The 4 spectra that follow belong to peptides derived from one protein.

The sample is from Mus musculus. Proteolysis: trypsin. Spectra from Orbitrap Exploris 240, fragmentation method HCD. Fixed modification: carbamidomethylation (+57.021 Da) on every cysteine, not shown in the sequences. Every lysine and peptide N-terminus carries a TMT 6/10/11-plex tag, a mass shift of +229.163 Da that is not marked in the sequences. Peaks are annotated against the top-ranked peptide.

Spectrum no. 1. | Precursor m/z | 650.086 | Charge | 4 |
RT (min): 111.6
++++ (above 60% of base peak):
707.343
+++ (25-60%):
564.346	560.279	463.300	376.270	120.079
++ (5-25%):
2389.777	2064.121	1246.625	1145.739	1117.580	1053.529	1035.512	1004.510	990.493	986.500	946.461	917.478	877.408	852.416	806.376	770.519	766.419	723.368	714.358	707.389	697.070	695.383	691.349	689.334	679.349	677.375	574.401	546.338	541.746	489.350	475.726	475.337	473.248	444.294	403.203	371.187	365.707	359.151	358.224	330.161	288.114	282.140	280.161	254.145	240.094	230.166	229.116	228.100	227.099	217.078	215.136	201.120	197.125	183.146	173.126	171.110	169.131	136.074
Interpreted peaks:
- y1, 376.270
- y2, 463.300
- y3, 564.346
- y4, 695.383
- y5, 766.419
- y8, 1053.529
- b1, 358.224
- b2, 473.248
- b3, 560.279
- b4, 707.343
- b6, 917.478
- b7, 1004.510
- b9, 1246.625
- y3-H2O, 546.338
- y4-H2O, 677.375
- y8-H2O, 1035.512
- b4-H2O, 689.334
- b7-H2O, 986.500
- a4, 679.349
- int AV, 171.110
- int IS-CO, 173.126
- int IS, 201.120
- int TD, 217.078
- int TDA, 288.114
- int SLE, 330.161
- int TDAA, 359.151
- int LEQ, 371.187
- immonium F, 120.079
- intact tag, 230.166
Proposed peptide: QDSFPISLEQAVTDAAMTSK
Conf.: very high, 99%

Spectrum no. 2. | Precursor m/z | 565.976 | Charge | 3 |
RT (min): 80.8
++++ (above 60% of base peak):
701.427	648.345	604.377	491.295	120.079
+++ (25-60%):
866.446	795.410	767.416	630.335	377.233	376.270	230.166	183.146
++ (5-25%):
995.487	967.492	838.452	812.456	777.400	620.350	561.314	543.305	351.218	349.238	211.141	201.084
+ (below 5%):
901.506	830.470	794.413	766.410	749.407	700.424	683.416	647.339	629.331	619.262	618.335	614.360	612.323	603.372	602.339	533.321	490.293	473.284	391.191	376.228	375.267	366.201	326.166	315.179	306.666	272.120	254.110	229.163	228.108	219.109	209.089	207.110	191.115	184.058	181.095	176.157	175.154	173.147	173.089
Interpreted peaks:
- y1, 376.270
- y2, 491.295
- y3, 604.377
- y4, 701.427
- y4 2+, 351.218
- y5, 830.470
- y6, 901.506
- b1, 377.233
- b3, 561.314
- b4, 648.345
- b5, 795.410
- b6, 866.446
- b7, 995.487
- y2-H2O, 473.284
- y4-H2O, 683.416
- y5-H2O, 812.456
- b3-H2O, 543.305
- b4-H2O, 630.335
- b5-H2O, 777.400
- a1, 349.238
- a3, 533.321
- a4, 620.350
- a5, 767.416
- a6, 838.452
- a7, 967.492
- int AE-CO, 173.089
- int PL-CO, 183.146
- int FA-CO, 191.115
- int AE, 201.084
- int PL, 211.141
- int FA, 219.109
- int PSS-H2O, 254.110
- int PSS, 272.120
- int PLD, 326.166
- int PSSFAE, 619.262
- immonium F, 120.079
- intact tag, 230.166
Proposed peptide: FPSSFAEPLDK
Conf.: very high, 99%

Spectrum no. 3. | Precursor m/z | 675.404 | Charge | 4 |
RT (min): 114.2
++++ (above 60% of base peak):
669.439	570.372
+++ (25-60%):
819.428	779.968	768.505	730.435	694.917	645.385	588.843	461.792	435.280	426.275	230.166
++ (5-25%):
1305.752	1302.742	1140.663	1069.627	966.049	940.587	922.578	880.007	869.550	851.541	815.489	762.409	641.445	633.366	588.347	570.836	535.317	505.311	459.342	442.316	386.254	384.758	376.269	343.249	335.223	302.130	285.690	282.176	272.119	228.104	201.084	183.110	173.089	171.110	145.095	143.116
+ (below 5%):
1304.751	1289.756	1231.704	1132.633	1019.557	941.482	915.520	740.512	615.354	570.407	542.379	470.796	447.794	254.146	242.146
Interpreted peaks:
- y1, 376.269
- y2, 505.311
- y3, 633.366
- y4, 762.409
- y5, 819.428
- y6 2+, 588.843
- y7, 1289.756
- y7 2+, 645.385
- y8 2+, 694.917
- y9 2+, 730.435
- y10 2+, 779.968
- y11 2+, 815.489
- y12 2+, 880.007
- y13 2+, 915.520
- y14 2+, 966.049
- b1, 343.249
- b2, 442.316
- b3, 570.372
- b4, 669.439
- b5, 768.505
- b6, 869.550
- b7, 940.587
- b8, 1069.627
- b9, 1140.663
- y3-H2O, 615.354
- b6-H2O, 851.541
- b7-H2O, 922.578
- a3, 542.379
- a4, 641.445
- a5, 740.512
- int AV-CO, 143.116
- int TA-CO, 145.095
- int AV, 171.110
- int TA, 173.089
- int AE, 201.084
- int AVA, 242.146
- int AEA, 272.119
- int TAE, 302.130
- int VLK, 570.407
- intact tag, 230.166
Proposed peptide: IVQVVTAEAVAVLKGEQEK
Conf.: very high, 99%

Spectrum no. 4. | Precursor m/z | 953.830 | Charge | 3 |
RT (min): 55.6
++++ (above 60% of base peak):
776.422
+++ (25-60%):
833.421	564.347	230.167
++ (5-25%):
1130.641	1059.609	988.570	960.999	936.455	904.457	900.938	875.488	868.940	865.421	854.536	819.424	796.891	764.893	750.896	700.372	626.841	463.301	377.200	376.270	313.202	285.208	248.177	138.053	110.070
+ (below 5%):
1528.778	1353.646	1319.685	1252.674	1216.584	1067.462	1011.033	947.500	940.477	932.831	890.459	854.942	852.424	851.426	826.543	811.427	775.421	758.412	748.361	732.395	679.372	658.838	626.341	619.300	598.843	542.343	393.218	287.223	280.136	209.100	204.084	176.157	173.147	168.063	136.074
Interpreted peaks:
- y1, 376.270
- y2, 463.301
- y3, 564.347
- y4, 679.372
- y5, 776.422
- y6, 875.488
- y7, 988.570
- y8, 1059.609
- y9, 1130.641
- b1, 377.200
- b8 2+, 658.838
- b10 2+, 796.891
- b11 2+, 865.421
- b12 2+, 900.938
- b13 2+, 936.455
- y5-H2O, 758.412
- b4-CH4SO, 854.536
- b8-CH4SO, 1252.674
- b10-CH4SO, 1528.778
- int HA, 209.100
- int HAA, 280.136
- int HAAL, 393.218
- int PSK, 542.343
- immonium H, 110.070
- intact tag, 230.167
Proposed peptide: M[+15.9949]PSKPGEDFEHAALVPDTSK
Conf.: very high, 99%

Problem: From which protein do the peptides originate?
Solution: Microtubule-associated protein 2 (Map2, P20357).